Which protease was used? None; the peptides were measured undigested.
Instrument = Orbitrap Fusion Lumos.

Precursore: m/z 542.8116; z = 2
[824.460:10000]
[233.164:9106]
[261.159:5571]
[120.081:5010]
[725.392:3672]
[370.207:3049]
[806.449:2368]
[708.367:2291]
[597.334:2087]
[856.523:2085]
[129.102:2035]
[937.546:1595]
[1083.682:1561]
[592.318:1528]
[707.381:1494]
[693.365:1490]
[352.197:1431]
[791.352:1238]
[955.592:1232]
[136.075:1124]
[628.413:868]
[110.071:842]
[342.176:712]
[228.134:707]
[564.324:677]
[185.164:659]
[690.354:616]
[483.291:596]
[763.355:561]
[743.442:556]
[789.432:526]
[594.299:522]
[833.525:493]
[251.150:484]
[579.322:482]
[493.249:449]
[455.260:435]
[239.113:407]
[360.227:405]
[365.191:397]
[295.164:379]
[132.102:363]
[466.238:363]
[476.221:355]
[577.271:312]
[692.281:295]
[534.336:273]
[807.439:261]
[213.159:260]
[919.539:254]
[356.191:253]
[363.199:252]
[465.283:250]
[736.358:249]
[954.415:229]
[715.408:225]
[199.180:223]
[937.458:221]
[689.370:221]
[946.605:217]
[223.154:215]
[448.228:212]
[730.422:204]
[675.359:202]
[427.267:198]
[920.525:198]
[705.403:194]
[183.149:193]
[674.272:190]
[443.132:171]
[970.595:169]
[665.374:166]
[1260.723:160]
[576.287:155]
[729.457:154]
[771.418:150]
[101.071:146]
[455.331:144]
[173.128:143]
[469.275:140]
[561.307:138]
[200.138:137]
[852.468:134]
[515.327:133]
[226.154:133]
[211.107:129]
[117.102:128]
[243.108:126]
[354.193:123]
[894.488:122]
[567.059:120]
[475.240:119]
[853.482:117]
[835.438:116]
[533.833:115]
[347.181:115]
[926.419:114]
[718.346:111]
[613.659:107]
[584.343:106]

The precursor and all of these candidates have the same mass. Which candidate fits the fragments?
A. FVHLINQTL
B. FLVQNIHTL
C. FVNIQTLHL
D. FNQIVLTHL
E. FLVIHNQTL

Selected: B, FLVQNIHTL.

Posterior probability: 99%
Assigned peaks: 824.460 (y7), 233.164 (a2), 261.159 (b2), 120.081 (immonium F), 725.392 (y6), 370.207 (y3), 806.449 (y7-H2O), 708.367 (y6-NH3), 597.334 (y5), 937.546 (y8), 707.381 (y6-H2O), 352.197 (y3-H2O), 110.071 (immonium H), 342.176 (int(VQN)), 228.134 (int(VQ)), 185.164 (int(LV-CO)), 483.291 (y4), 251.150 (int(IH)), 579.322 (y5-H2O), 493.249 (int(QNIH)), 455.260 (int(LVQN)), 239.113 (int(HT)), 360.227 (b3), 365.191 (int(NIH)), 132.102 (y1), 466.238 (int(NIHT)), 807.439 (y7-NH3), 213.159 (int(LV)), 919.539 (y8-H2O), 356.191 (int(QNI)), 363.199 (y6++), 465.283 (y4-H2O), 715.408 (b6), 223.154 (int(IH-CO)), 920.525 (y8-NH3), 101.071 (immonium Q), 469.275 (y8++), 200.138 (int(VQ-CO)), 852.468 (b7), 243.108 (int(QN)), 354.193 (y6-H2O++), 835.438 (b7-NH3)